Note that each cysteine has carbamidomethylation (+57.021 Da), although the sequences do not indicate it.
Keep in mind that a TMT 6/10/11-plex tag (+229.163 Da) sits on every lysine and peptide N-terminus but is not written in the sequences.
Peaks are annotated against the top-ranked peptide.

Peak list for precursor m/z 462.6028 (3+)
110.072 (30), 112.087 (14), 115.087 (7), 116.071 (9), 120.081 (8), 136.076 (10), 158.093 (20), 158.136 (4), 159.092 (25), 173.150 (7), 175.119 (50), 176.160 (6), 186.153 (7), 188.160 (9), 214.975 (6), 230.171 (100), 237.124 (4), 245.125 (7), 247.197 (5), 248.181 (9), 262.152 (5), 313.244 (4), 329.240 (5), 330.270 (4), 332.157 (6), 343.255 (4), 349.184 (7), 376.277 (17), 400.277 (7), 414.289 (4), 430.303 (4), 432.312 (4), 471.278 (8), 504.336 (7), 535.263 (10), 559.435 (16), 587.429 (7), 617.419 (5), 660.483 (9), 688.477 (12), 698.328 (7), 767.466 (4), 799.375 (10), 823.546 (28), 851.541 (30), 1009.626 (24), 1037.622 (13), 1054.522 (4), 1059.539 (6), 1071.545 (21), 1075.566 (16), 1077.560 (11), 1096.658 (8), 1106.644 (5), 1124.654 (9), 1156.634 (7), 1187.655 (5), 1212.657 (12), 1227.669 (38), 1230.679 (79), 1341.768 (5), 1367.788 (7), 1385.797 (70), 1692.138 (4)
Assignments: 175.119 = y1 +R, 262.152 = y2 +S, 349.184 = y3 +S, 535.263 = y4 +W, 698.328 = y5 +Y, 799.375 = y6 +T, 587.429 = b1 +K, 688.477 = b2 +T, 851.541 = b3 +Y, 1037.622 = b4 +W, 1124.654 = b5 +S, 158.093 = y1-NH3, 245.125 = y2-NH3, 332.157 = y3-NH3, 1106.644 = b5-H2O, 559.435 = a1, 660.483 = a2, 823.546 = a3, 1009.626 = a4, 1096.658 = a5, 1385.797 = p, 112.087 = imm. R-NH3, 136.076 = imm. Y, 159.092 = imm. W, 230.171 = intact tag
Matches:
  KTYWSSR	0.99
Molecular formula: C58[13C]8H102N14[15N]2O16; Monoisotopic mass: 1384.7869 Da; Mass error: -0.2 ppm; Matched intensity: 56%; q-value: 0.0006; From protein: ERBB receptor feedback inhibitor 1 (ERRFI1, Q9UJM3); Position in protein: 31-37; Measured neutral mass: 1384.787 Da; Order not fixed by the main ion series: none

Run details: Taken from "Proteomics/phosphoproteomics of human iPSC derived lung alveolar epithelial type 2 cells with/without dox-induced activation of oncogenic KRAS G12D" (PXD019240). The sample was prepared from Homo sapiens. Proteolysis was carried out with trypsin. The data come from Q Exactive HF-X. These are deconvoluted peaks, so an ion of higher charge, the precursor included, can appear at its 1+ m/z.